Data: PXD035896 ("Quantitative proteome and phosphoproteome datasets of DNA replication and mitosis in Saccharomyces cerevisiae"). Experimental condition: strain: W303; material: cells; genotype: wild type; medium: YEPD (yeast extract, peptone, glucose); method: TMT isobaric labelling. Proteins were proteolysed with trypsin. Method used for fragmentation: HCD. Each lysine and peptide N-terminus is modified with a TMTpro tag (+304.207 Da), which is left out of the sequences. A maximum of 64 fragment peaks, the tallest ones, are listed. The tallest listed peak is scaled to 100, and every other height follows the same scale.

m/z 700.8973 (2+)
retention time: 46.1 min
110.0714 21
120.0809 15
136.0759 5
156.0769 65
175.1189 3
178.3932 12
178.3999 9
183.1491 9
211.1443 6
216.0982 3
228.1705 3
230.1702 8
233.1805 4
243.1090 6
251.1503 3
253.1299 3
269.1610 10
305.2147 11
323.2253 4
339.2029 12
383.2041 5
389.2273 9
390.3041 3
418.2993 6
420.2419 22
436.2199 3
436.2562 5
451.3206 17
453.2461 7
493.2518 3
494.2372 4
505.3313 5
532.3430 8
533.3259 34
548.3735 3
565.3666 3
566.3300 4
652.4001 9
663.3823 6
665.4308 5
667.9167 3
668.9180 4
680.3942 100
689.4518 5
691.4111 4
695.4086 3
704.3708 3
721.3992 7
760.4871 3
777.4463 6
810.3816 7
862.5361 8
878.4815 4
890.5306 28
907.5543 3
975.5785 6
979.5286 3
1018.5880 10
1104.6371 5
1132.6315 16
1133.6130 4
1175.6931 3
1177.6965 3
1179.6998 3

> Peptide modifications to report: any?
None to report.

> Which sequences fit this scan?
DIFPLQNIH (confident)

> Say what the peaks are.
- 156.0769: y1 +H
- 269.1610: y2 +I
- 383.2041: y3 +N
- 721.3992: y6 +PLQ
- 420.2419: b1 +D
- 533.3259: b2 +I
- 680.3942: b3 +F
- 777.4463: b4 +P
- 890.5306: b5 +L
- 1018.5880: b6 +Q
- 1132.6315: b7 +N
- 251.1503: y2-18
- 493.2518: y4-18
- 494.2372: y4-17
- 704.3708: y6-17
- 505.3313: a2
- 652.4001: a3
- 862.5361: a5
- 1104.6371: a7
- 183.1491: internal PL-28
- 211.1443: internal PL
- 243.1090: internal QN
- 339.2029: internal PLQ
- 453.2461: internal PLQN
- 566.3300: internal PLQNI
- 110.0714: imm H
- 120.0809: imm F
- 305.2147: whole tag

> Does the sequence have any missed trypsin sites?
No.